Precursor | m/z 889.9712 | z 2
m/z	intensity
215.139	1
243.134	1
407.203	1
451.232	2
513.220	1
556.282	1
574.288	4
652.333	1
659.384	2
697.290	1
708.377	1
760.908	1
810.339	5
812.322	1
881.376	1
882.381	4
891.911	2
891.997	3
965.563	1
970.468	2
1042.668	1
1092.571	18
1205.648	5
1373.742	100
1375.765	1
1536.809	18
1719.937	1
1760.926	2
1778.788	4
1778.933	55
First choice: ELYPALEGQLK[hydroxyisobutyryl]EFR
Conf.: very low
Close rivals: none
Observed mass: 1777.928 Da
Ion assignments:
215.139	1	a2
243.134	1	b2
407.203	1	?
451.232	2	y3
513.220	1	?
556.282	1	b5-H2O
574.288	4	b5
652.333	1	?
659.384	2	?
697.290	1	?
708.377	1	?
760.908	1	?
810.339	5	?
812.322	1	?
881.376	1	?
882.381	4	?
891.911	2	?
891.997	3	?
965.563	1	?
970.468	2	?
1042.668	1	?
1092.571	18	y8
1205.648	5	y9
1373.742	100	y11
1375.765	1	?
1536.809	18	y12
1719.937	1	?
1760.926	2	?
1778.788	4	?
1778.933	55	precursor

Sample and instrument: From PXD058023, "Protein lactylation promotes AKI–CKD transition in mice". The sample comes from Mus musculus. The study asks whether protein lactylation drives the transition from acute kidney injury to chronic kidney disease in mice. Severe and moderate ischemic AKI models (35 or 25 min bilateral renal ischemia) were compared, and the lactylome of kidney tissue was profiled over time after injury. Sample conditions: material: kidney. Proteolysis was carried out with trypsin. Acquisition instrument: timsTOF Pro. Charge deconvolution was applied to those fragments whose charge was readable.